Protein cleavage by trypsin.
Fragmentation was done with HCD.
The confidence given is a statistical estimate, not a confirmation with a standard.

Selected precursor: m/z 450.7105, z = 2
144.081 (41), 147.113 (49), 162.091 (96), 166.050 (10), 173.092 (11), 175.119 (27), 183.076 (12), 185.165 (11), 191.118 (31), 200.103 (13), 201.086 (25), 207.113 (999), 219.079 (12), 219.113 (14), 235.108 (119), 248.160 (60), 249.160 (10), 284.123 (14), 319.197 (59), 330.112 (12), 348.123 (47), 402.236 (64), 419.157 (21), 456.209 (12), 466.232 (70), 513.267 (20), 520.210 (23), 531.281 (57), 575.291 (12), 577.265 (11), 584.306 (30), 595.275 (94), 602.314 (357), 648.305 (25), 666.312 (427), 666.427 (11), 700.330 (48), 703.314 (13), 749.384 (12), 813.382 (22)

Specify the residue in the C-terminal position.
Lysine (K).

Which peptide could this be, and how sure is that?
SFAEM[Oxidation]ATK
Conf.: very high

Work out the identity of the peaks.
- y1, 147.113
- y2, 248.160
- y3, 319.197
- y4, 466.232
- y5, 595.275
- y6, 666.312
- y7, 813.382
- b2, 235.108
- y4-CH4SO, 402.236
- y5-CH4SO, 531.281
- y5-H2O, 577.265
- y6-CH4SO, 602.314
- y6-H2O, 648.305
- y7-CH4SO, 749.384
- a2, 207.113
- internal AT, 173.092
- internal AE-H2O, 183.076
- internal FA-CO, 191.118
- internal AE, 201.086
- internal M[Oxidation]A, 219.079
- internal FA, 219.113
- internal AEM[Oxidation]-H2O, 330.112
- internal AEM[Oxidation], 348.123
- internal AEM[Oxidation]A, 419.157

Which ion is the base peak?
The peak at m/z 207.113 is assigned to a2, which represents the first 2 residues (SF), charge 1+, minus CO.